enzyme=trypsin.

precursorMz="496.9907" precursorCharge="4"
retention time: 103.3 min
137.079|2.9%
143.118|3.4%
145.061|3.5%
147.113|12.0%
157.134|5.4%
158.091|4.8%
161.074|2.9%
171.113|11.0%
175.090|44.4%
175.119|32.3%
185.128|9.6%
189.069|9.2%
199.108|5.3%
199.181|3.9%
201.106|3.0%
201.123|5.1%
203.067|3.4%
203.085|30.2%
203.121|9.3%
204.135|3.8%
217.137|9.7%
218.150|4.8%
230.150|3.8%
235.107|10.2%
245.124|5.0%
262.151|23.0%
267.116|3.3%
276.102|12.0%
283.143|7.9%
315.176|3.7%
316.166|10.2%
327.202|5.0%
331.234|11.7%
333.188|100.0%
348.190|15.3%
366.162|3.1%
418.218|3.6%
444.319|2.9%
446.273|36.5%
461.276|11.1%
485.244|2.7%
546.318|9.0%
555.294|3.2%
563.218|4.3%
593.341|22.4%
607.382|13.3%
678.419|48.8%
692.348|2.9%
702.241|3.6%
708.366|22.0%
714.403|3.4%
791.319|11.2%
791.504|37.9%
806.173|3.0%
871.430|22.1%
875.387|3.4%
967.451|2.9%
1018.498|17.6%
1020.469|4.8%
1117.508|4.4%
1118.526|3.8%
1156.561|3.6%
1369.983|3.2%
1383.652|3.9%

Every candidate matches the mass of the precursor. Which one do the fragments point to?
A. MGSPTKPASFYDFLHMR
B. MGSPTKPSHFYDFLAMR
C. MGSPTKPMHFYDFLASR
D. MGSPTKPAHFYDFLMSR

C
b and y ions matched in the spectrum: 4 for A, 4 for B, 12 for C and 5 for D.

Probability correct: 0.99
What each peak is:
internal GS 145.061
internal LA-CO 157.134
y1-NH3 158.091
a2 161.074
internal PT-CO 171.113
y1 175.119
internal LA 185.128
b2 189.069
internal PT 199.108
internal TK 230.150
y2-NH3 245.124
y2 262.151
b3 276.102
y3-H2O 315.176
internal PTK 327.202
y3 333.188
internal PMH 366.162
y4 446.273
internal PTKPM 555.294
y5 593.341
y6 708.366
internal PMHFYD 791.319
y7 871.430
b9 967.451
y8 1018.498
y11 1383.652